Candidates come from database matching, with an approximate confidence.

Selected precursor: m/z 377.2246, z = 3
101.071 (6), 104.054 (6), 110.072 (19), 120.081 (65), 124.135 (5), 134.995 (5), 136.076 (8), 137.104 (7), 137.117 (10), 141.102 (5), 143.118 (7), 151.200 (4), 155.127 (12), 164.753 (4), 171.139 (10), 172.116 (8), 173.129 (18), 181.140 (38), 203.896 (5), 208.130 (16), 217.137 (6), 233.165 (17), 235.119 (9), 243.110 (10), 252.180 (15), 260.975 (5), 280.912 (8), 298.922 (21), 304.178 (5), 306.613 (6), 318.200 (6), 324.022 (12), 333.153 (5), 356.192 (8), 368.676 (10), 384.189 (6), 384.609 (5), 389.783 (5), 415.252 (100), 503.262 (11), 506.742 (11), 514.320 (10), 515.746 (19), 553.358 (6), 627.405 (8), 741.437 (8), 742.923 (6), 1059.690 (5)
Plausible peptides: {"FLQNLVPHR(+6)": "firm"}
Chemical formula: C46[13C]6H82N16O12
Share of listed intensity explained: 54%
Protein: Fanconi anemia group I protein (FANCI, Q9NVI1)
Residues: 349-357
Species: Homo sapiens
Neutral mass: 1128.652 Da
Fragment annotation:
ion	m/z
y1	181.140
y2	318.200
y3	415.252
y3++	208.130
y4	514.320
y5	627.405
b4	503.262
a2	233.165
PH internal	235.119
QN internal	243.110
LQN internal	356.192
immonium Q	101.071
immonium H	110.072
immonium F	120.081

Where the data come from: Biological source: Homo sapiens. Sample conditions: strain: SNU-1; material: cells; health: stomach cancer; fraction: fraction 7. The proteins had been digested by trypsin. Mass spectrometer Q Exactive, fragmentation HCD.